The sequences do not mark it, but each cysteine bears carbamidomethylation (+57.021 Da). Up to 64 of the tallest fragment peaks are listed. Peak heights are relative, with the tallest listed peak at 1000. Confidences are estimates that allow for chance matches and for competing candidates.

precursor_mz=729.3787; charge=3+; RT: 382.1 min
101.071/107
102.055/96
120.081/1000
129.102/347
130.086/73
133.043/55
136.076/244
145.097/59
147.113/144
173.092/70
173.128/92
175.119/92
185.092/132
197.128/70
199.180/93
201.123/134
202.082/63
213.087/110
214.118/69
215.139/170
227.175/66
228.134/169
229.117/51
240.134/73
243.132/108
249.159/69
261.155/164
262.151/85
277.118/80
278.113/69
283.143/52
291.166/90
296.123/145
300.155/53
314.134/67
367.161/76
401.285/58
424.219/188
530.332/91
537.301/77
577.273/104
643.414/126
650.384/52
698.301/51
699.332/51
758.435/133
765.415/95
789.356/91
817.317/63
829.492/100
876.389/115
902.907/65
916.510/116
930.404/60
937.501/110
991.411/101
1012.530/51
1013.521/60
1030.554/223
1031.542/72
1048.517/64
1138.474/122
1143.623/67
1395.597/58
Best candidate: VNEETDEILINSADIEILR (near certain, 99%)
Elemental formula: C93H156N24O36 | Monoisotopic mass: 2185.1114 Da | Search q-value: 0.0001 | Residues whose order the peaks leave open: V1-N2, E3-E7
Explained peaks: 102.055 = immonium E, 175.119 = y1, 214.118 = b2, 401.285 = y3, 530.332 = y4, 643.414 = y5, 758.435 = y6, 817.317 = b7, 829.492 = y7, 916.510 = y8, 930.404 = b8, 1012.530 = y9-H2O, 1013.521 = y9-NH3, 1030.554 = y9, 1143.623 = y10
Likely also present: EILNNDFQFETADLLYNK (3+), giving 147.113 = y1, 243.132 = b2, 261.155 = y2, 424.219 = y3, 537.301 = y4, 650.384 = y5, 699.332 = b6, 765.415 = y6, 937.501 = y8

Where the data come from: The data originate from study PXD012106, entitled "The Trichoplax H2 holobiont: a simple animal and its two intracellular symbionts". The origin of the sample is Trichoplax sp. H2. Recorded for this sample: material: whole animals. The protease here was trypsin. Measured on Q Exactive (HCD).